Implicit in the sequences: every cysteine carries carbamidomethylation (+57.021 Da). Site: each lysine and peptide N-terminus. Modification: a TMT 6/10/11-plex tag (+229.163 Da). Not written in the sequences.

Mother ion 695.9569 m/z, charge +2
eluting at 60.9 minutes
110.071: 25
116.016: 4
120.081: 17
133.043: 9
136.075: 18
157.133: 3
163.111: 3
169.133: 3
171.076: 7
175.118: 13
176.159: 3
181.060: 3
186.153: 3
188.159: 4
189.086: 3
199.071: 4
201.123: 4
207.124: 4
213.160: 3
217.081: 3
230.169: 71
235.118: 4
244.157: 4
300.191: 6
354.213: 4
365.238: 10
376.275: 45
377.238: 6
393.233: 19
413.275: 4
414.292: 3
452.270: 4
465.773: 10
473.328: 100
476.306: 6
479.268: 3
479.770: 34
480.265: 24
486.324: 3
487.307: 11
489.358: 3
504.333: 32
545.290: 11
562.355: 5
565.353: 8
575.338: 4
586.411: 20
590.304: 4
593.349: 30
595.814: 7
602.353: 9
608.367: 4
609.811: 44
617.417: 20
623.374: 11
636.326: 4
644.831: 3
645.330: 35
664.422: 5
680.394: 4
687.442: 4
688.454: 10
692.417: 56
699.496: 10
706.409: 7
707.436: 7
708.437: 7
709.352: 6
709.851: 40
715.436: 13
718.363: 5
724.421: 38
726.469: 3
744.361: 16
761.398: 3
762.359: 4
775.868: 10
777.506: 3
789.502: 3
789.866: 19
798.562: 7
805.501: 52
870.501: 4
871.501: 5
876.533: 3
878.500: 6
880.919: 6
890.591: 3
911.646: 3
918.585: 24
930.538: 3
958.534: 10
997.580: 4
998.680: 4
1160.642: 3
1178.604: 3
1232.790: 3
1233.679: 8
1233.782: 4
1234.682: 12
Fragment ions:
376.28,y1
473.33,y2
586.41,y3
699.50,y4
798.56,y5
911.65,y6
998.68,y7
393.23,b1
480.27,b2
593.35,b3
692.42,b4
805.50,b5
918.59,b6
575.34,b3-H2O
365.24,a1
452.27,a2
565.35,a3
664.42,a4
777.51,a5
890.59,a6
687.44,parent-NH3++
300.19,internal SLV
413.28,internal SLVI
136.08,immonium Y
230.17,cleaved tag
Proposed peptides:
1) YSLVIIPK (99%)
Mods: only the fixed ones
Theoretical neutral mass: 1389.9001 Da
Error: -0.6 ppm
Backbone bonds with an ion: 7 of 7
From protein: Mitochondrial pyruvate carrier 2 (Mpc2, Q9D023)
Protein's organism: Mus musculus
Another precursor seems to contribute: FVFTPHMEAECLSESTALQK, charge 4, m/z 696.61; its peaks: b2 476.31, y2 504.33, y3 617.42, b3 623.37, y4 688.45, b4 724.42, y5 789.50, y6 876.53, b6 958.53

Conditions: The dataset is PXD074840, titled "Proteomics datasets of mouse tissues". Sample: Mus musculus. Sample conditions: strain: C57BL/6N; sex: male and female mixed in TMT set. The protein sample was treated with trypsin for digestion. Acquisition details: instrument Orbitrap Exploris 240, fragmentation HCD.